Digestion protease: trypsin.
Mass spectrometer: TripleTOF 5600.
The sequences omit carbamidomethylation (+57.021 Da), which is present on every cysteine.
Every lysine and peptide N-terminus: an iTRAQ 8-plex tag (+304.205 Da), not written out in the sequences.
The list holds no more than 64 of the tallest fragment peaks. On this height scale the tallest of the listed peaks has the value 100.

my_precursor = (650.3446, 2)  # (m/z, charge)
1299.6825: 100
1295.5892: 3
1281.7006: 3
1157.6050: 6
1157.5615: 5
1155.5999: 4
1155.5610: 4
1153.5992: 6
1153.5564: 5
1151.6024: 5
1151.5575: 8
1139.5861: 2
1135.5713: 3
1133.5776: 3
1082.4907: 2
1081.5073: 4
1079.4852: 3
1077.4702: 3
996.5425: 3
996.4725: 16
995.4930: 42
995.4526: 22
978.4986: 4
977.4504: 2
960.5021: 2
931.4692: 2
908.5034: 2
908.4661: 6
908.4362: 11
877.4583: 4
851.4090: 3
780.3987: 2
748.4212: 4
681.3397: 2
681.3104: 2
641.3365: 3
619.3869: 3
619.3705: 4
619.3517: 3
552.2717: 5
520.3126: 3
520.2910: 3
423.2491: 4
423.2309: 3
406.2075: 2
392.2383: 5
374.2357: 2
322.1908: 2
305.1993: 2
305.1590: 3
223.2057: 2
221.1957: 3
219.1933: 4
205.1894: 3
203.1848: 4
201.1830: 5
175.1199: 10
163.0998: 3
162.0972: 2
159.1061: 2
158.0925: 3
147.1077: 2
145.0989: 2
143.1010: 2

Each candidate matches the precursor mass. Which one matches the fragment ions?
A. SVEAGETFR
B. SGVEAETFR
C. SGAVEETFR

SGAVEETFR, choice C. Matched fragment ions of the b and y series: 10 for A, 10 for B and 14 for C.

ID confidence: confident
Identified fragments: {"y1": 175.1199, "y2": 322.1908, "y3": 423.2309, "y4": 552.2717, "y5": 681.3104, "y6": 780.3987, "y7": 851.4090, "y8": 908.4362, "b1": 392.2383, "b3": 520.3126, "b4": 619.3705, "b5": 748.4212, "b6": 877.4583, "b7": 978.4986, "y1-NH3": 158.0925, "y2-NH3": 305.1590, "y3-NH3": 406.2075, "b7-H2O": 960.5021, "p-H2O++": 641.3365, "p": 1299.6825}